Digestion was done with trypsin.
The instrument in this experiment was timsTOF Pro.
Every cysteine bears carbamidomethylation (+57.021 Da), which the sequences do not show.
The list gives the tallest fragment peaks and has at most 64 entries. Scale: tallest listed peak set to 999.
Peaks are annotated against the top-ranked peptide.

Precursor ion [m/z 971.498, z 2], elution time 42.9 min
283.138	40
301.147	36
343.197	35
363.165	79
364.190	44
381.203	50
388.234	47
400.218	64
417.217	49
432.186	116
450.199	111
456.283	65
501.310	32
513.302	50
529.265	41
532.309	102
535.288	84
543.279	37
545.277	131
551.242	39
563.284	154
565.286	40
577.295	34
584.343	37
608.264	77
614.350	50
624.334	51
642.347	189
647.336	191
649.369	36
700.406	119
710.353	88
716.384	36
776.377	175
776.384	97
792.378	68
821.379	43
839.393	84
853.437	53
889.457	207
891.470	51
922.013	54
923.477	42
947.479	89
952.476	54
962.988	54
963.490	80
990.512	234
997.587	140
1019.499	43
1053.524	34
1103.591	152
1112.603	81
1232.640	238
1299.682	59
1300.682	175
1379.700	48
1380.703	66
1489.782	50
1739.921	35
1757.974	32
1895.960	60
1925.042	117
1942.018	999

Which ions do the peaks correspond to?
532.309 (y5), 647.336 (y6 +N[Deamidated]), 776.377 (y7 +E), 889.457 (y8 +I), 990.512 (y9 +T), 1103.591 (y10 +L), 1232.640 (y11 +E), 1379.700 (y12 +F), 363.165 (b3 +YAQ), 450.199 (b4 +S), 563.284 (b5 +L), 710.353 (b6 +F), 839.393 (b7 +E), 952.476 (b8 +L), 1053.524 (b9 +T), 432.186 (b4-H2O), 545.277 (b5-H2O), 821.379 (b7-H2O), 535.288 (a5), 962.988 (precursor-NH3^2+), 400.218 (AQSL internal), 963.490 (precursor-NH3^2+ iso1), 1380.703 (y12 iso1)

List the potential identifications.
YAQSLFELTIEN[Deamidated]GSLQK
Probability: 0.98

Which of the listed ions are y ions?
y5, y6, y7, y8, y9, y10, y11 and y12.